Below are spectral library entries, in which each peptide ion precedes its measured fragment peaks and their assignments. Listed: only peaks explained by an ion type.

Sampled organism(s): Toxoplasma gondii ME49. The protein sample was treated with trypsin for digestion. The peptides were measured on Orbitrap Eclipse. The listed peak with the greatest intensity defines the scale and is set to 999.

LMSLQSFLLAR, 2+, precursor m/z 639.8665
101.071 100 imm Q
120.081 153 imm F
173.129 151 int(SL-CO)
175.119 123 y1
201.123 103 int(SL)
217.137 304 a2
245.132 138 b2
314.158 135 b3-H2O
332.164 136 b3
359.239 144 y3
619.390 139 y5
706.431 435 y6
834.484 448 y7
947.560 170 y8
1034.602 999 y9
Assignment confidence: secure, 99%

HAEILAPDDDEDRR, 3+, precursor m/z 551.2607
110.070 946 imm H
166.112 435 y2²⁺
175.117 244 y1
181.107 453 a2
201.086 170 int(AE)
209.102 730 b2
215.138 156 int(EI-CO)
243.132 122 int(EI)
288.146 233 y4²⁺
314.169 164 int(AEI)
320.132 277 b3-H2O
331.217 308 y2
338.144 233 b3
345.659 304 y5²⁺
403.173 415 y6²⁺
451.228 204 b4
509.210 440 y8²⁺
544.730 284 y9²⁺
545.248 209 prec-H2O³⁺
564.310 146 b5
601.271 380 y10²⁺
635.342 154 b6
657.812 443 y11²⁺
687.206 108 int(PDDDED)
713.329 207 y12-H2O²⁺
722.331 821 y12²⁺
757.849 999 y13²⁺
999.400 132 y8-H2O
1000.386 203 y8-NH3
Assignment confidence: secure, 99%

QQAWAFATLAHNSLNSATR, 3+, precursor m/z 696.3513
110.071 278 imm H
159.091 643 imm W
175.119 297 y1
239.114 248 b2-H2O
240.098 528 b2-NH3
258.124 341 int(AW)
311.136 336 b3-NH3
497.215 312 b4-NH3
500.254 254 y9²⁺
548.284 199 y5
568.256 193 b5-NH3
661.359 231 y6
678.356 315 y13²⁺
690.354 328 prec-H2O³⁺
690.682 999 prec-NH3³⁺
748.395 569 y7
751.890 386 y14²⁺
778.900 201 y15-NH3²⁺
787.411 609 y15²⁺
787.907 688 y15²⁺ 13C
862.438 623 y8
880.446 229 y16²⁺
880.945 407 y16²⁺ 13C
999.500 648 y9
1070.537 761 y10
Assignment confidence: secure, 99%

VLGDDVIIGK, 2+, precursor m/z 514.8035
84.080 126 imm K-NH3
86.096 762 imm L/I
129.102 133 y1-H2O
143.118 56 int(LG-CO)
147.112 53 y1
171.112 44 int(LG)
185.164 889 a2
204.134 128 y2
213.159 254 b2
288.083 66 int(GDD)
317.219 282 y3
387.151 247 int(GDDV)
401.164 62 int(LGDD)
430.301 113 y4
472.238 107 a5
500.234 311 b5
529.372 70 y5
644.397 87 y6
816.446 999 y8
929.531 273 y9
Assignment confidence: secure, 99%

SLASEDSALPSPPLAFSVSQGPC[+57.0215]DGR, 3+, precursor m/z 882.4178
120.081 139 imm F
175.119 106 y1
201.124 98 b2
232.141 185 y2
379.236 92 int(PPLA)
603.266 91 b6
604.252 216 y5
661.275 599 y6
743.326 137 b8-H2O
761.337 108 b8
785.875 116 y15-NH3²⁺
789.331 121 y7
794.385 999 y15²⁺
856.410 128 b9-H2O
874.420 143 b9
876.367 803 y8
886.428 219 y17²⁺
975.429 198 y9
1062.472 346 y10
1209.536 236 y11
1280.558 150 y12
Assignment confidence: probable, 90%

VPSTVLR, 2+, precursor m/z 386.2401
70.065 814 imm P
72.080 380 imm V
86.096 360 imm L/I
157.096 120 int(PS-CO)
158.092 48 y1-NH3
169.133 66 a2
175.119 309 y1
185.092 131 int(PS)
197.128 41 b2
271.176 71 y2-NH3
288.203 62 y2
336.706 225 y6²⁺
488.320 289 y4
557.338 55 y5-H2O
575.351 999 y5
672.405 341 y6
Assignment confidence: secure, 99%